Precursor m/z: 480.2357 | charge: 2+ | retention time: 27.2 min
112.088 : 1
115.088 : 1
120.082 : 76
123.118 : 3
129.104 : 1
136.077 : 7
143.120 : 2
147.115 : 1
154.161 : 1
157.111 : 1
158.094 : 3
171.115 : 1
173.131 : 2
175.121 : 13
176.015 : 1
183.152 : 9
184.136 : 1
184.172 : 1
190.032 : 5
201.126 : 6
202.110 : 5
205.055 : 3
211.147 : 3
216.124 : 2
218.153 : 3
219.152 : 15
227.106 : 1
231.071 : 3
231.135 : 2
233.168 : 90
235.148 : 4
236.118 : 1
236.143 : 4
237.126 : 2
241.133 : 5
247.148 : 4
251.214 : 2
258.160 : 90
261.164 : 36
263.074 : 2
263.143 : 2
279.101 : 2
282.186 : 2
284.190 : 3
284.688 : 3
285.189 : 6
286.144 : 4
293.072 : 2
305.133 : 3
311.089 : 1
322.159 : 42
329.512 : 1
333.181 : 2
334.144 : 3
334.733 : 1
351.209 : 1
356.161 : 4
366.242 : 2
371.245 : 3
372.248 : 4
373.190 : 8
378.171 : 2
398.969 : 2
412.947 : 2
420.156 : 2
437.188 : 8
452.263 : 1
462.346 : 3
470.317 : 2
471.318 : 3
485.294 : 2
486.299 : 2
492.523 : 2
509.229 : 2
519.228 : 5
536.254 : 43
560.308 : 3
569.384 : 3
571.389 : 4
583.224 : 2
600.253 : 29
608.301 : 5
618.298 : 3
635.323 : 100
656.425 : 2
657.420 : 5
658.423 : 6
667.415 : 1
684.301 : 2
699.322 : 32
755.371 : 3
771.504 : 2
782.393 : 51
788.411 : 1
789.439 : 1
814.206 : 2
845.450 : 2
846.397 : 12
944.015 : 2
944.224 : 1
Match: IFVYDM(+15.99)R
Posterior probability: 0.99
Next best: none found
Mods: oxidation on M6
Chemical formula: C44H66N10O12S
Theoretical neutral mass: 958.4582 Da
Precursor mass error: -1.4 ppm
Explained intensity: 78%
Cleavages seen: 6 of 6
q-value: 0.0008
Residues whose order the peaks leave open: none
Identified fragments: 175.12: y1; 322.16: y2; 437.19: y3; 600.25: y4; 699.32: y5; 846.40: y6; 261.16: b2; 157.11: y1-H2O; 158.09: y1-NH3; 258.16: y2-CH4SO; 305.13: y2-NH3; 373.19: y3-CH4SO; 420.16: y3-NH3; 536.25: y4-CH4SO; 583.22: y4-NH3; 635.32: y5-CH4SO; 782.39: y6-CH4SO; 233.17: a2; 219.15: internal FV-CO; 235.15: internal VY-CO; 247.15: internal FV; 263.07: internal DM(+15.99); 263.14: internal VY; 279.10: internal YD; 378.17: internal VYD; 112.09: imm R-NH3; 120.08: imm F; 136.08: imm Y

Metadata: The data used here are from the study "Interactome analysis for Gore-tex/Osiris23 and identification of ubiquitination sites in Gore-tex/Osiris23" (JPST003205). The sample originates from Drosophila melanogaster. Conditions of this sample: strain: Schneider 2 (S2) cells; material: cultured cells; medium: Sf-900II serum-free medium. The proteins had been digested by trypsin.